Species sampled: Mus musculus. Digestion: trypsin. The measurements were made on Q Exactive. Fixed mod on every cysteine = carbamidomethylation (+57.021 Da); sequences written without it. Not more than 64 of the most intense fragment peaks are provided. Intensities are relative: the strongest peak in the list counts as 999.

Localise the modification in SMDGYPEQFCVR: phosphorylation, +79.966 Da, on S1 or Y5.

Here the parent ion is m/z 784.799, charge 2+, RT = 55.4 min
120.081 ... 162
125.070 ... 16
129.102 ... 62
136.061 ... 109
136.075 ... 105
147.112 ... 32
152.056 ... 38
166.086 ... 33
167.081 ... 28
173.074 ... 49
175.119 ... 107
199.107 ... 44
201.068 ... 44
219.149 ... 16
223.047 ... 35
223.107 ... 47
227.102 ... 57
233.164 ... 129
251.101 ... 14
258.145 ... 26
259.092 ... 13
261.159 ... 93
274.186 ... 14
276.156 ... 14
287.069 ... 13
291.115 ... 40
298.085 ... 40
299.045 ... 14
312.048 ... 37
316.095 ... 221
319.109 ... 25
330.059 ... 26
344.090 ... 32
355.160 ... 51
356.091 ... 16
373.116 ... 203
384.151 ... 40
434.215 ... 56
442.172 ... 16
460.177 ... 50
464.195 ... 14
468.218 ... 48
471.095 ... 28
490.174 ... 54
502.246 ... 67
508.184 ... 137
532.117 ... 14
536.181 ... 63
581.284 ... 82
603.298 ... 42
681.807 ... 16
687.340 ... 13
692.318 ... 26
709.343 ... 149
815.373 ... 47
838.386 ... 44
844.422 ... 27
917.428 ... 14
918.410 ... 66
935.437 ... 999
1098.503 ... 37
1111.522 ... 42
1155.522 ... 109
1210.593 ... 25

S1, not Y5, is consistent with b4 at 471.095, y8 at 1098.503 and y9 at 1155.522. Localized to S1: S(ph)MDGYPEQFCVR.

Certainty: 99%
Fragment ions:
120.081: imm F
136.075: imm Y
175.119: y1
199.107: int. PE-CO
201.068: b2-H3PO4
227.102: int. PE
274.186: y2
299.045: b2
316.095: b3-H3PO4
355.160: int. PEQ
373.116: b4-H3PO4
434.215: y3
468.218: y7++
471.095: b4
536.181: b5-H3PO4
581.284: y4
692.318: y5-NH3
709.343: y5
838.386: y6
917.428: y7-H2O
918.410: y7-NH3
935.437: y7
1098.503: y8
1155.522: y9